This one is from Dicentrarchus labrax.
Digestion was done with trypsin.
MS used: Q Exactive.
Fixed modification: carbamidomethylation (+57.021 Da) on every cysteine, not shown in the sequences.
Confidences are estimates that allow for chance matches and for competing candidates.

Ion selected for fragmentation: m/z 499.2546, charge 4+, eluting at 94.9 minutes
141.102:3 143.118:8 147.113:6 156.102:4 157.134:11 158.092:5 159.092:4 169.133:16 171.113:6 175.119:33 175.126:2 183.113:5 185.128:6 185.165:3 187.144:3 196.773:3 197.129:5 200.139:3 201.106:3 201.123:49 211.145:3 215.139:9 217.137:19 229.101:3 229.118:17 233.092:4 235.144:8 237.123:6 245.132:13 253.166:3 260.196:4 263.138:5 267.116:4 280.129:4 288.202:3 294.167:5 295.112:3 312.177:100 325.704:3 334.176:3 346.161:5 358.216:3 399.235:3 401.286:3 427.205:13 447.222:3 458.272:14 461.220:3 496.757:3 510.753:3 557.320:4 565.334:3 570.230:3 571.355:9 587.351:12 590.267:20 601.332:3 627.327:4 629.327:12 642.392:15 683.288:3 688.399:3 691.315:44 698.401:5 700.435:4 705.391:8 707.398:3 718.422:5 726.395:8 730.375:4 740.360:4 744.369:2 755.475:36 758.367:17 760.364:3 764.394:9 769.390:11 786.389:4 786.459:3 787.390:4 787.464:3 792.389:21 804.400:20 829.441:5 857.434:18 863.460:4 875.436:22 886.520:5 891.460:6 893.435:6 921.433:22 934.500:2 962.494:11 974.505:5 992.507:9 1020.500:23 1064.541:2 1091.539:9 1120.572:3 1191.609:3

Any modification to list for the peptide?
No modifications to list.

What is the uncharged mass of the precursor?
1992.989 Da, which is the difference m/z − 1.00728 multiplied by 4.

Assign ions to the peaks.
175.119 y1+, 312.177 y2+, 427.205 y3+, 590.267 y4+, 691.315 y5+, 346.161 y5++, 804.400 y6+, 875.436 y7+, 974.505 y8+, 229.118 b2+, 726.395 b6+, 857.434 b7+, 1020.500 b8+, 510.753 b8++, 158.092 y1-NH3+, 294.167 y2-H2O+, 786.389 y6-H2O+, 201.123 a2+, 698.401 a6+, 829.441 a7+, 992.507 a8+, 143.118 internal VA-CO, 157.134 internal AL-CO, 171.113 internal VA, 185.128 internal AL, 187.144 internal LT-CO, 197.129 internal LT-H2O, 201.106 internal PM-CO, 215.139 internal LT, 229.101 internal PM, 235.144 internal YV-CO, 263.138 internal YV, 267.116 internal MY-CO, 295.112 internal MY, 334.176 internal YVA, 399.235 internal EIR, 787.390 y6-H2O+ M+1

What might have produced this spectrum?
VEIRPMMYVALTYDHR
Probability correct: 99%

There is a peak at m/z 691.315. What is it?
mz=691.315; ion=y5+; description=the last 5 residues (TYDHR), charge 1+

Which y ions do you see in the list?
y1, y2, y3, y4, y5, y6, y7 and y8.

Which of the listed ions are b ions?
b2, b6, b7 and b8.